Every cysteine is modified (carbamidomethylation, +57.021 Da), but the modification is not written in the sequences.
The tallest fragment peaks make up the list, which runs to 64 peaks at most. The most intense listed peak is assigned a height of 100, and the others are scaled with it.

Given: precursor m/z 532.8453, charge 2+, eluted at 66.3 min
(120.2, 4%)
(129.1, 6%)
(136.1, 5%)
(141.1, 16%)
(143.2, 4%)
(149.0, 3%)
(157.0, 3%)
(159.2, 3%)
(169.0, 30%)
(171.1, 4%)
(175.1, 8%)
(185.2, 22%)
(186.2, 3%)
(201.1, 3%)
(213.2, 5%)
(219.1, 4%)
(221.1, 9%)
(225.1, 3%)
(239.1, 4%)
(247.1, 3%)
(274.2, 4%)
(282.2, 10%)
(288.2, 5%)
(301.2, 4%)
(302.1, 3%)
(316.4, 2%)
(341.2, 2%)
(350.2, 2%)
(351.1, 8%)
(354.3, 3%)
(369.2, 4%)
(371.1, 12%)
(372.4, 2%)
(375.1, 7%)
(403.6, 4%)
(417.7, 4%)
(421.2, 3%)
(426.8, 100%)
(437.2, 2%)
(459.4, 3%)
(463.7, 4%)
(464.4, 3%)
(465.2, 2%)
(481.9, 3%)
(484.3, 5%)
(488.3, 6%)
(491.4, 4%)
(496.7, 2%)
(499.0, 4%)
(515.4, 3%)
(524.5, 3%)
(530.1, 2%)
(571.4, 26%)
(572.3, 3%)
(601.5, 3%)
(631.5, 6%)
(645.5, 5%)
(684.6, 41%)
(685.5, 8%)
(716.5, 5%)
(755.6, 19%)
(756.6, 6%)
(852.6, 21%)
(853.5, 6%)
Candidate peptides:
#1 LVPALSIPVR [secure, 99%]
Modified residues: none; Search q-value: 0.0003; Protein: Glycosyltransferase family 2 protein (KEC54_23610, A0AAX3WEN4); Location: 64-73; Taxon: Methylorubrum extorquens; Order not fixed by the main ion series: L1-V2
Peaks accounted for:
175.1,y(1)
185.2,a(2)
213.2,b(2)
274.2,y(2)
282.2,a(3)
354.3,y(3)-NH3
371.1,y(3)
426.8,y(8)++
484.3,y(4)
571.4,y(5)
572.3,y(5) 13C
684.6,y(6)
685.5,y(6) 13C
755.6,y(7)
756.6,y(7) 13C
852.6,y(8)
853.5,y(8) 13C

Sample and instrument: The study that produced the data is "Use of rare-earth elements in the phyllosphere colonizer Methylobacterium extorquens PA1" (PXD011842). Sample from Methylorubrum extorquens PA1. Sample details: strain: PA1; material: bacterial cells. Enzyme: trypsin. Which instrument and fragmentation? Orbitrap Fusion and HCD. Fragment masses are of low resolution, good to about 0.5 m/z.